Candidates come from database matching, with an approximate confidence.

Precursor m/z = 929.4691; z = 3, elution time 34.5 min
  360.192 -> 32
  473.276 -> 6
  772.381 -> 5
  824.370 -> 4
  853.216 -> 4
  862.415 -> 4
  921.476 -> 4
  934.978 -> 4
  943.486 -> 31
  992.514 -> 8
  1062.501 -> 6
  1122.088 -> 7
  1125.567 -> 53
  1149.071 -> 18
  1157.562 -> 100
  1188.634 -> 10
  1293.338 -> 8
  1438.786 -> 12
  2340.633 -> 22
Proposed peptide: VM(ox)LLPESDPNATHIM(ox)IATGTGVAPYR (60%)
Measured neutral mass: 2785.385 Da
Fragment matches: 360.192 = b3, 473.276 = b4, 921.476 = y9, 934.978 = y18-NH3²⁺, 943.486 = y18²⁺, 992.514 = y10, 1157.562 = y22²⁺, 1188.634 = y12-CH4SO, 1438.786 = y14-CH4SO

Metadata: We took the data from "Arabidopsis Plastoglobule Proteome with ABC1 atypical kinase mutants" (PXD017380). organism=Arabidopsis thaliana. Conditions of this sample: strain: Col-0; time: 2.5 weeks growth; medium: soil, 16 hour photoperiod. Enzymatic digestion was performed using trypsin. The peptides were measured on Q Exactive.